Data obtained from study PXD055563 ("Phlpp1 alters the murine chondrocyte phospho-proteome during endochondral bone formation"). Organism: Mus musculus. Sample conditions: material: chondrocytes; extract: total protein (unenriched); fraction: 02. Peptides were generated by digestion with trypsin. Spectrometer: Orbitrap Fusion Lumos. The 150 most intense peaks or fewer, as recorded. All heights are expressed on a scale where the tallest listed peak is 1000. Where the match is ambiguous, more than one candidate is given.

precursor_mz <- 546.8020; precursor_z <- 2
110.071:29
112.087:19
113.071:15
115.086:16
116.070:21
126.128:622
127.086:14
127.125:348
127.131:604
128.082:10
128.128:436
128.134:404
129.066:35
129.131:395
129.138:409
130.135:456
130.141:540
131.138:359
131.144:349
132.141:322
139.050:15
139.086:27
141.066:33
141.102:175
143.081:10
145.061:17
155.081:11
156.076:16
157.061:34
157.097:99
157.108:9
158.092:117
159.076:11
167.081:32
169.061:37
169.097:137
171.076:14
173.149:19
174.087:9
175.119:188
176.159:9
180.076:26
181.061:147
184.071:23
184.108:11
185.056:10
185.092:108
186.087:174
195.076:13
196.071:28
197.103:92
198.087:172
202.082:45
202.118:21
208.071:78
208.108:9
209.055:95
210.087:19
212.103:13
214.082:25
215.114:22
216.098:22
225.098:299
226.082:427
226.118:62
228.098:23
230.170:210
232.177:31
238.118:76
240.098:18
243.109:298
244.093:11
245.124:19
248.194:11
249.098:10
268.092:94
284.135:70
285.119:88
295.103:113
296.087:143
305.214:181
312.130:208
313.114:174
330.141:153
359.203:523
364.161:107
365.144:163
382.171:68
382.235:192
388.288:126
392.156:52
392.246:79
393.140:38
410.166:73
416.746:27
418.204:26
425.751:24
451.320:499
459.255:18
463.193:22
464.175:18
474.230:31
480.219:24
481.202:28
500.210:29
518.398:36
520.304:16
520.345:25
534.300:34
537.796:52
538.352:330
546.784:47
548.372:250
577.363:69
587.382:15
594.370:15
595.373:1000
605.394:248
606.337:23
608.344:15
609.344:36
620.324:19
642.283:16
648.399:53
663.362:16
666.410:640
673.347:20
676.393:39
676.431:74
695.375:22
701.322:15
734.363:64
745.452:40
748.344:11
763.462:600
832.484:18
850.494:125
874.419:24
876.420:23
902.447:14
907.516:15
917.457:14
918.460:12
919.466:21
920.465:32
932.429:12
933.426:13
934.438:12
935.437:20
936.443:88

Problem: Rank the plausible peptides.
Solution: QNSPAGSK(tmtpro) - near certain, 99%

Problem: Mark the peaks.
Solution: [(595.373, "y3"), (666.410, "y4"), (126.128, "reporter"), (127.131, "reporter"), (763.462, "y5"), (130.141, "reporter"), (451.320, "y1"), (130.135, "reporter"), (128.128, "reporter"), (226.082, "b2-17"), (129.138, "reporter"), (128.134, "reporter"), (129.131, "reporter"), (131.138, "reporter"), (131.144, "reporter"), (127.125, "reporter"), (538.352, "y2"), (132.141, "reporter"), (225.098, "b2-18"), (243.109, "b2"), (312.130, "b3-18"), (382.235, "y5^2+"), (305.214, "tag ion"), (141.102, "internal PA-28"), (313.114, "b3-17"), (198.087, "internal AGS-18"), (330.141, "b3"), (169.097, "internal PA"), (850.494, "y6"), (185.092, "internal SP"), (157.097, "internal SP-28"), (410.166, "b4-17"), (577.363, "y3-18"), (226.118, "internal PAG"), (648.399, "y4-18"), (537.796, "precursor-18^2+"), (202.082, "internal NS"), (745.452, "y5-18"), (129.066, "internal AG"), (167.081, "internal SP-18"), (481.202, "b5-17"), (416.746, "y6-18^2+"), (520.345, "y2-18"), (480.219, "b5-18"), (425.751, "y6^2+"), (184.071, "internal NS-18"), (216.098, "internal AGS"), (215.114, "a2"), (832.484, "y6-18"), (145.061, "internal GS"), (642.283, "b7"), (174.087, "internal NS-28")]

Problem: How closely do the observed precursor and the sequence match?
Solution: The calculated m/z equals 546.8021; accordingly, the error equals -0.1 ppm.

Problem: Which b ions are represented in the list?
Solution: b2, b3 and b7.